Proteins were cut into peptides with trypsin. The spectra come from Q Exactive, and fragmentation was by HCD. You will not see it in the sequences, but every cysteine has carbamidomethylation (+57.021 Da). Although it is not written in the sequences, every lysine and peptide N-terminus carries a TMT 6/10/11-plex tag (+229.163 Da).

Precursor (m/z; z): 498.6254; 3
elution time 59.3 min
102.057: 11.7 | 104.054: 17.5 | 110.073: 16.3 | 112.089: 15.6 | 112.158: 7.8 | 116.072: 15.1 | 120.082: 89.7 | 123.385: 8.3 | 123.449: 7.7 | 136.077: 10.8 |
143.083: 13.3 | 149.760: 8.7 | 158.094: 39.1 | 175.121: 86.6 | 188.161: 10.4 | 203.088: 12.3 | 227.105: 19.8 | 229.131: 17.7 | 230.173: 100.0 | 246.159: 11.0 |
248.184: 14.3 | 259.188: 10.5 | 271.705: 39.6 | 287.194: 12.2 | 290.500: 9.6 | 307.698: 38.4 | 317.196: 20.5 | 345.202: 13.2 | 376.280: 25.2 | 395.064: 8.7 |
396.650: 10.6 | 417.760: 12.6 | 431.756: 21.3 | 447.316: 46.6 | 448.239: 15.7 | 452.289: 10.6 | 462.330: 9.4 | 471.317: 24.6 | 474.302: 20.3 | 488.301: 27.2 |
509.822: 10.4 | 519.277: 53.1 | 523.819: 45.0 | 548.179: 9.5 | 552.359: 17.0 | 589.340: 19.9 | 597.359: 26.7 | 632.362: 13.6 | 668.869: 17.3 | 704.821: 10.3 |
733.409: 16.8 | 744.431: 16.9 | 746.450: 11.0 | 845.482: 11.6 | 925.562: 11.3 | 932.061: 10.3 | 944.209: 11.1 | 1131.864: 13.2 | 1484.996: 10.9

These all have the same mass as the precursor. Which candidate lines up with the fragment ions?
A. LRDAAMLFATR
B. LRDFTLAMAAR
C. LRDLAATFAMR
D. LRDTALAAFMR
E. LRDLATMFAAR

B. Matched b and y ions stand at 2 for A, 12 for B, 2 for C, 2 for D and 5 for E.

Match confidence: 0.99
Explained peaks:
104.054: immonium M
112.089: immonium R-NH3
120.082: immonium F
143.083: internal-AA
158.094: y1-NH3+
175.121: y1+
203.088: internal-AM
229.131: y2-NH3+
230.173: intact tag
246.159: y2+
307.698: b3++
317.196: y3+
431.756: b5++
448.239: y4+
488.301: b6++
519.277: y5+
523.819: b7++
589.340: b8++
597.359: b3-NH3+
632.362: y6+
733.409: y7+
744.431: b4-NH3+
845.482: b5-NH3+